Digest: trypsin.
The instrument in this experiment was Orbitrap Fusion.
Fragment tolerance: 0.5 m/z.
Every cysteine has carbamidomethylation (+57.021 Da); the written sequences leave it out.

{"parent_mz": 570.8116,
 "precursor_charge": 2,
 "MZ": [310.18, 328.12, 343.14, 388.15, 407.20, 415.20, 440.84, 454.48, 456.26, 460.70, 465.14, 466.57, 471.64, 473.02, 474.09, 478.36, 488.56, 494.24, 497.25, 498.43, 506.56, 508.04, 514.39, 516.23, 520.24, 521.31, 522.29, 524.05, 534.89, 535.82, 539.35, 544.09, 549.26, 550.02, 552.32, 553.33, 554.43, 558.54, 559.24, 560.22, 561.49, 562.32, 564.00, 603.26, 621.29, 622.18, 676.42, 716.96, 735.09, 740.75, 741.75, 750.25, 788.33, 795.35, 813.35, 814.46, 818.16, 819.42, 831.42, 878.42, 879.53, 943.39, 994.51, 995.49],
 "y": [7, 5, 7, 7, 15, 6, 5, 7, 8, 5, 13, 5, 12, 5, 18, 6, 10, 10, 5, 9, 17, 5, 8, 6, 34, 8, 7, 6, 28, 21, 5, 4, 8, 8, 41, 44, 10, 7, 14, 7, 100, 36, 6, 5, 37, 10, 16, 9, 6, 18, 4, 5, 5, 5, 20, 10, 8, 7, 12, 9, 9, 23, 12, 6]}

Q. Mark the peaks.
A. 328.12 b5, 407.20 y7^2+ or b10-H2O^2+, 465.14 b6, 494.24 a7, 520.24 y4, 521.31 y4 13C, 561.49 precursor-H2O^2+, 603.26 b8-H2O, 621.29 b8, 622.18 b8 13C, 676.42 y6, 813.35 y7 or b10-H2O, 831.42 b10, 994.51 b11

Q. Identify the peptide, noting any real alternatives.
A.
1. AGAGAHGVPLYK | almost certain

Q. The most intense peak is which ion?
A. Peak at m/z 561.49, assigned precursor-H2O^2+: the whole peptide after loss of water.

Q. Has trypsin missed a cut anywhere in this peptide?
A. Missed cleavages: none.